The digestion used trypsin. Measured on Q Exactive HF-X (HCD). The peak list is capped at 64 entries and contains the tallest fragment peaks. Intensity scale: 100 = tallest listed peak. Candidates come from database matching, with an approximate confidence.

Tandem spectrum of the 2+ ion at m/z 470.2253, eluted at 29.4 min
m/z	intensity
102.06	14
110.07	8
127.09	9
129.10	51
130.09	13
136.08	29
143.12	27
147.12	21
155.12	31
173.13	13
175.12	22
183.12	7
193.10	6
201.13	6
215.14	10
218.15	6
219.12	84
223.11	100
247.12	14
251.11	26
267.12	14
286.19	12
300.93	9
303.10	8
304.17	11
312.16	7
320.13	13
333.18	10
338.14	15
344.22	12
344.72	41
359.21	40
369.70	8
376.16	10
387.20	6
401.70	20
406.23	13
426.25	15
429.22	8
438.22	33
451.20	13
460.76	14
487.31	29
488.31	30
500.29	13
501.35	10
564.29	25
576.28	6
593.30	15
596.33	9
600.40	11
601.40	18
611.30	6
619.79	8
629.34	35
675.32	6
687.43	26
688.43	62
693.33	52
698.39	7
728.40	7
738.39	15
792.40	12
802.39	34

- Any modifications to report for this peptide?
  Yes, record oxidation on M1 and oxidation on M5.

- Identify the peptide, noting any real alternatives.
  1) M[+15.9949]VELM[+15.9949]ER [0.99]

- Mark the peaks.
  {"102.06": "imm(E)", "175.12": "y1", "183.12": "b2-CH4SO", "219.12": "a2", "247.12": "b2", "304.17": "y2", "312.16": "b3-CH4SO", "376.16": "b3", "387.20": "y3-CH4SO", "438.22": "p-CH4SO^2", "451.20": "y3", "500.29": "y4-CH4SO", "564.29": "y4", "629.34": "y5-CH4SO", "675.32": "y5-H2O", "693.33": "y5", "728.40": "y6-CH4SO", "792.40": "y6"}

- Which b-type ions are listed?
  b2 and b3.

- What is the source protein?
  Pyruvate dehydrogenase E1 component subunit alpha (pdhA, A0A1D2LH44, Brochothrix thermosphacta), residues 49 to 55.